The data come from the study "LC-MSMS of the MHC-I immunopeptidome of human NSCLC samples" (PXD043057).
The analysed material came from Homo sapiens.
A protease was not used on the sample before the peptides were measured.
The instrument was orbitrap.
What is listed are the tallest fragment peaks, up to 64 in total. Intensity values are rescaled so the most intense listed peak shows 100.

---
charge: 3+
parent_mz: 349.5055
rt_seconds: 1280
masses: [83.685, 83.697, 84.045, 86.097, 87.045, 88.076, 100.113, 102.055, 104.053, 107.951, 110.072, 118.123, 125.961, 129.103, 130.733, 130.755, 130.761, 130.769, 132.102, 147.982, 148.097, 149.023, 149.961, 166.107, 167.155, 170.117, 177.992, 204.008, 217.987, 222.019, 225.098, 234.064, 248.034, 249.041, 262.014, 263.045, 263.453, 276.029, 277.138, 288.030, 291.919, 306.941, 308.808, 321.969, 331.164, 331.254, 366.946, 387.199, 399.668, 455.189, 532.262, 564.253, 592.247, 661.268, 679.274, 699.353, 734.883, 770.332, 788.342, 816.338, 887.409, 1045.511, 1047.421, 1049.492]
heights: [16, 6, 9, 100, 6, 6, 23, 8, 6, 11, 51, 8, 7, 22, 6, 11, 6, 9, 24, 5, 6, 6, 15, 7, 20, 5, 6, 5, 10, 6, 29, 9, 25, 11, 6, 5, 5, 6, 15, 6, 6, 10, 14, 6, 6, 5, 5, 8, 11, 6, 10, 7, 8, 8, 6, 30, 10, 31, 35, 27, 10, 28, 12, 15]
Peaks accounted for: 132.102 [y1 +I], 225.098 [b2 +SH], 455.189 [b4 +TE], 592.247 [b5 +H], 679.274 [b6 +S], 816.338 [b7 +H], 661.268 [b6-H2O], 399.668 [b7-H2O 2+], 564.253 [a5], 788.342 [a7], 84.045 [imm E-H2O], 86.097 [imm L/I], 102.055 [imm E], 110.072 [imm H]
Possible sequences:
1) SHTEHSHVI, 99%
Molecular formula: C44H67N15O15
Precursor error: +0.5 ppm
Explained intensity: 39%
Source protein: Protein bicaudal C homolog 1 (BICC1, Q9H694)
Residues: 140-148
Protein's organism: Homo sapiens
Observed mass: 1045.495 Da